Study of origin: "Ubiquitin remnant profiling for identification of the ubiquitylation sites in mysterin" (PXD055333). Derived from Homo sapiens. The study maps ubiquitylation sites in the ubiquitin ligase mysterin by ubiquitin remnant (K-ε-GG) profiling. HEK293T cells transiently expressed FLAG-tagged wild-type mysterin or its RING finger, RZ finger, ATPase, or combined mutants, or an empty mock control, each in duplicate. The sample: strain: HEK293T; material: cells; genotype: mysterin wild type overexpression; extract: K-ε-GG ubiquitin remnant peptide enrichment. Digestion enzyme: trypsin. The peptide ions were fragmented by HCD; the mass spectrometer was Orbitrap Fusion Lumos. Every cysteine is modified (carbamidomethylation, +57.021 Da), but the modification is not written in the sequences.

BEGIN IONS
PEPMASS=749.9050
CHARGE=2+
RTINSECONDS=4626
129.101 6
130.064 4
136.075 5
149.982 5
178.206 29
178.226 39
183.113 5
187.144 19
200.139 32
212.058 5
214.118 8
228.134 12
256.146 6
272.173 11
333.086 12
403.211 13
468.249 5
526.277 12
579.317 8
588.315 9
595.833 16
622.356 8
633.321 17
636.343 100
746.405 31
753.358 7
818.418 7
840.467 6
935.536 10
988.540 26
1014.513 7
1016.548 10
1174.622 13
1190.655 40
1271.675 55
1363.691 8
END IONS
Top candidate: NLPWK[GG]IMVMPR
Confidence: 99%
Modifications: a diglycine remnant of ubiquitin on K5; Chemical formula: C68H111N19O15S2; Precursor error: +0.4 ppm; Share of listed intensity explained: 53%; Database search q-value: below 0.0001; From protein: Ubiquitin carboxyl-terminal hydrolase 7 (USP7, Q93009); Location: 94-104; Measured neutral mass: 1497.795 Da; Residues whose order the peaks leave open: N1-L2, M7-V8, P10-R11
Peak labels:
y2	272.173
y3	403.211
y5	633.321
y6	746.405
y7	988.540
y8	1174.622
y9	1271.675
y9++	636.343
b2	228.134
a2	200.139
int. PWK[GG]	526.277